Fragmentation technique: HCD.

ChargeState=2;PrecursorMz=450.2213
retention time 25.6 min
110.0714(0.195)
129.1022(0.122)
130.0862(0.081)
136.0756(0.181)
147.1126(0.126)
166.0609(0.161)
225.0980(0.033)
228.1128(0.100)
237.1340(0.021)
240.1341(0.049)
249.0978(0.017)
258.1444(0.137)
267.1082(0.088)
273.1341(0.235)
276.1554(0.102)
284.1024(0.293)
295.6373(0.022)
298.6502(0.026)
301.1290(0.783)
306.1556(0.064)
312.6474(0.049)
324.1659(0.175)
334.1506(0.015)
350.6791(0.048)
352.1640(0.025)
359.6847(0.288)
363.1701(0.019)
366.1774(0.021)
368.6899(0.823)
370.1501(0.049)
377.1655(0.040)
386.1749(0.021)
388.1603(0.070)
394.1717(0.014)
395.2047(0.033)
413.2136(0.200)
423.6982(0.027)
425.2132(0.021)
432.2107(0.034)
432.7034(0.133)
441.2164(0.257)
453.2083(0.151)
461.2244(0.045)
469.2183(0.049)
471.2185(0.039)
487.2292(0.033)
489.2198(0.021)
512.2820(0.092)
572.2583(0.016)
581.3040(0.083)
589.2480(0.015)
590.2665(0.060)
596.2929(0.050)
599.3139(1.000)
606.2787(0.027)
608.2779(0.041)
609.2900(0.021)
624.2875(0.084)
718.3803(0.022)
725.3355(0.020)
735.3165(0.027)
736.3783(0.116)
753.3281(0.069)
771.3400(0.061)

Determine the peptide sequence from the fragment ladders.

The precursor m/z of 450.2213 at charge 2+ translates to a neutral mass of 898.428 Da.

The y series is read from the C-terminus and starts from water plus a proton (19.018):
y1 147.1126: +128.0948 = K
y2 276.1554: +129.0428 = E
y3 413.2136: +137.0582 = H
y4 512.2820: +99.0684 = V
y5 599.3139: +87.0319 = S
y6 736.3783: +137.0644 = H
MH+ exceeds the last y ion by 163.06, corresponding to Y

Series: b; read from: N-terminus; start: a proton (1.007):
b2 301.1290: +300.1217 = perhaps H + Y, or N + W (order unknown)
b3 388.1603: +87.0313 = S
b4 487.2292: +99.0689 = V
b5 624.2875: +137.0583 = H
b6 753.3281: +129.0406 = E
Between the last b ion and the whole peptide (MH+ - H2O): 128.10 = K

So the match is YHSVHEK, and its mass works out to 898.430 Da.

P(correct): 0.99
Fragment annotation:
m/z 110.0714: imm. H
m/z 129.1022: y1-H2O
m/z 130.0862: y1-NH3
m/z 136.0756: imm. Y
m/z 147.1126: y1
m/z 225.0980: int. HS
m/z 237.1340: int. VH
m/z 249.0978: int. HE-H2O
m/z 258.1444: y2-H2O
m/z 267.1082: int. HE
m/z 273.1341: a2
m/z 276.1554: y2
m/z 301.1290: b2
m/z 306.1556: int. HSV-H2O
m/z 312.6474: b5²⁺
m/z 324.1659: int. HSV
m/z 359.6847: y6-H2O²⁺
m/z 366.1774: int. VHE
m/z 368.6899: y6²⁺
m/z 370.1501: b3-H2O
m/z 377.1655: b6²⁺
m/z 388.1603: b3
m/z 395.2047: y3-H2O
m/z 413.2136: y3
m/z 441.2164: p-H2O²⁺
m/z 453.2083: int. SVHE
m/z 461.2244: int. HSVH
m/z 469.2183: b4-H2O
m/z 487.2292: b4
m/z 512.2820: y4
m/z 581.3040: y5-H2O
m/z 596.2929: a5
m/z 599.3139: y5
m/z 606.2787: b5-H2O
m/z 624.2875: b5
m/z 725.3355: a6
m/z 735.3165: b6-H2O
m/z 736.3783: y6
m/z 753.3281: b6